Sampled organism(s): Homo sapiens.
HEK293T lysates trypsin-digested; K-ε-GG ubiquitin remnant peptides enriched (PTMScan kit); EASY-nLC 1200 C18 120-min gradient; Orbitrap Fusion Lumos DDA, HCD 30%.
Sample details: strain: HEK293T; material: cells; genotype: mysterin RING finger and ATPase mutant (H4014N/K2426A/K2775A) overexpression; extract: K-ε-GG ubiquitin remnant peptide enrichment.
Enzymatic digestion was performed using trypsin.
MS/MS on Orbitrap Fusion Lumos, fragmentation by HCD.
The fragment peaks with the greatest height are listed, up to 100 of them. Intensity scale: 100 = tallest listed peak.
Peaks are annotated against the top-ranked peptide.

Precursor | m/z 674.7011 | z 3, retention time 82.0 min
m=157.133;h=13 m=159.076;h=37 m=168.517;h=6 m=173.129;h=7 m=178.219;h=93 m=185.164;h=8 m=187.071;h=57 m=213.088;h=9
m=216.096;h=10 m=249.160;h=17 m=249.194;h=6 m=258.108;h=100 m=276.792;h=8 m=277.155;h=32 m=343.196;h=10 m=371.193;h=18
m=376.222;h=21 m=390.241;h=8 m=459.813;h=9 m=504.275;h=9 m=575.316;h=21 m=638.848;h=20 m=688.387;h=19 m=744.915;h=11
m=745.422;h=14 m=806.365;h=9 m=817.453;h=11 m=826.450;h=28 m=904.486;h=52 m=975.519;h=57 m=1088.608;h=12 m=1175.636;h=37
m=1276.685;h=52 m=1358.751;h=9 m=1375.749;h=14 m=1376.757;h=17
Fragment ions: 258.11: b3; 975.52: y8; 187.07: b2; 1276.69: y11; 904.49: y7; 1175.64: y10; 159.08: a2; 277.16: int(IY); 826.45: y14^2; 376.22: y3; 575.32: y5; 638.85: y11^2; 688.39: y12^2; 371.19: b4; 1376.76: y12 M+1; 249.16: int(IY-CO); 1375.75: y12; 745.42: y13^2 M+1; 1088.61: y9; 744.92: y13^2; 817.45: y6; 343.20: a4; 504.28: y4; 390.24: int(IYL)
First choice: DAAIYLVTSLASK(+114.04)AQTQK
ID confidence: 0.99
Not ruled out: none in contention
Modified residues: a diglycine remnant of ubiquitin on K13 | Calculated mass: 2021.0793 Da | Taxon: Homo sapiens | Neutral mass: 2021.081 Da | Stretches of unproven order: D1-A2, T16-K18